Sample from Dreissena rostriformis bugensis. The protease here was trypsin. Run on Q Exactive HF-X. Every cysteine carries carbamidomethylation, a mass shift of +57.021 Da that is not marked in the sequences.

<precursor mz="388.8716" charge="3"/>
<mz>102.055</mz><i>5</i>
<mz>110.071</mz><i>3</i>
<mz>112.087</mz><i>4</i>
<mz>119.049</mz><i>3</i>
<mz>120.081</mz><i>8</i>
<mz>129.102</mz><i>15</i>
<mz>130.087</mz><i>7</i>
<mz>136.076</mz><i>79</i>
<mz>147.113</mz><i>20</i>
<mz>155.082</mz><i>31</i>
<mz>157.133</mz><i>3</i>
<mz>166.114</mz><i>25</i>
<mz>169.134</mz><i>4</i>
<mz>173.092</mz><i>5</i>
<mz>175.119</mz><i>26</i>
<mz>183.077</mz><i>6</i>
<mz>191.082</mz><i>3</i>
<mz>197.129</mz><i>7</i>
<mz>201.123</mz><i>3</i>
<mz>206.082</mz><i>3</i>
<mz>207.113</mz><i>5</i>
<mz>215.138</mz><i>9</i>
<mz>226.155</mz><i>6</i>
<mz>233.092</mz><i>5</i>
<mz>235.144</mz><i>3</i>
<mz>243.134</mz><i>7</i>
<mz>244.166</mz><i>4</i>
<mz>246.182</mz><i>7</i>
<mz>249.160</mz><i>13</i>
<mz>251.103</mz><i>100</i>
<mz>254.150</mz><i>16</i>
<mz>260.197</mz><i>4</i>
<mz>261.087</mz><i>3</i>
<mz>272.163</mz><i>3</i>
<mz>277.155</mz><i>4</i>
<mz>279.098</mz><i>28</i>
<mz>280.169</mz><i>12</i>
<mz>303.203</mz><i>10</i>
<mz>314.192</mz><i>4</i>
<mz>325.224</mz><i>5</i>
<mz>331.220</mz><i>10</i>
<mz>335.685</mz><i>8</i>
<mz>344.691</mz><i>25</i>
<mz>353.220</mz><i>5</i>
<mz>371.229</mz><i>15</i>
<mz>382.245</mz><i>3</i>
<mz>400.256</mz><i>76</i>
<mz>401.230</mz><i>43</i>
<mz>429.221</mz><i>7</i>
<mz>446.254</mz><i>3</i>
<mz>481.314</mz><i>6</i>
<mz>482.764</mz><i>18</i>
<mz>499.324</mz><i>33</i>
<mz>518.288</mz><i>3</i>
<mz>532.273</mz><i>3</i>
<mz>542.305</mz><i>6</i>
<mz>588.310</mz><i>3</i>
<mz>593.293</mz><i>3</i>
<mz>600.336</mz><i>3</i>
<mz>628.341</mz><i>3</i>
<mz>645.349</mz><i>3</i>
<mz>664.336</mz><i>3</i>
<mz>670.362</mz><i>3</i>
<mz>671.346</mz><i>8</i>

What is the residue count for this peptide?
A total of 9 residues.

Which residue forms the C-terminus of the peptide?
It is arginine (R).

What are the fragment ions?
y1 +R 175.119, y2 +R 331.220, y2^2+ 166.114, y4^2+ +ID 280.169, y5^2+ +E 344.691, y6^2+ +L 401.230, y7^2+ +Y 482.764, y8^2+ +A 518.288, y2-NH3 314.192, y3-NH3 429.221, y4-NH3 542.305, y5-H2O 670.362, y5-NH3 671.346, y5-H2O^2+ 335.685, b2-H2O 183.077, a1 102.055, a2 173.092, imm R-NH3 112.087, imm Y 136.076

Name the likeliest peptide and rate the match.
EAYLEIDRR (99%)

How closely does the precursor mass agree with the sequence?
Compared with the calculated m/z (388.8718), the error amounts to -0.4 ppm.

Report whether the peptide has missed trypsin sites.
1, namely after R8.

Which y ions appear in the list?
y1, y2, y4, y5, y6, y7 and y8.